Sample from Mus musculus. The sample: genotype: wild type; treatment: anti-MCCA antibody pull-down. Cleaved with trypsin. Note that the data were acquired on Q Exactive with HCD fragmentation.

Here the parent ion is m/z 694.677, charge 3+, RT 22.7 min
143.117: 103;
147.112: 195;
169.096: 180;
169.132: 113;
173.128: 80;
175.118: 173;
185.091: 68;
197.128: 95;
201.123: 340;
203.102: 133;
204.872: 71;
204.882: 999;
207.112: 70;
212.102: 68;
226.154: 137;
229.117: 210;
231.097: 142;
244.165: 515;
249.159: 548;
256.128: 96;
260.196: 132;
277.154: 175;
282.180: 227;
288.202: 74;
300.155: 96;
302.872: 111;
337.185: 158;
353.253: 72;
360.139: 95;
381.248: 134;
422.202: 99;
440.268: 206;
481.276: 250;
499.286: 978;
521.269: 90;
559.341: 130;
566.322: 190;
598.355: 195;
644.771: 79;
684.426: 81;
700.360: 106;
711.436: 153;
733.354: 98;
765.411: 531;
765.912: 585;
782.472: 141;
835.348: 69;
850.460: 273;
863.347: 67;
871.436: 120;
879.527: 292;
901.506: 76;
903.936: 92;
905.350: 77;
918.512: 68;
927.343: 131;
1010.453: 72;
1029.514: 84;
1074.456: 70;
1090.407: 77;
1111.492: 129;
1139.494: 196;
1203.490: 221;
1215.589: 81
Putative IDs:
1) IYAM(+15.99)NSEGLGEPALVPGTPK, carrying a sodium ion in place of a proton (+21.982 Da) at an undetermined site 40%
Neutral mass: 2081.009 Da
Peak assignments:
147.11  y1
244.17  y2
499.29  y5
598.36  y6
711.44  y7
782.47  y8
879.53  y9
440.27  y9++
277.15  b2
1074.46  b10
1203.49  b11
226.15  y2-H2O
481.28  y5-H2O
1010.45  b10-CH4SO
1139.49  b11-CH4SO
249.16  a2
256.13  internal PGT
282.18  internal PAL
300.16  internal LGE
381.25  internal PALV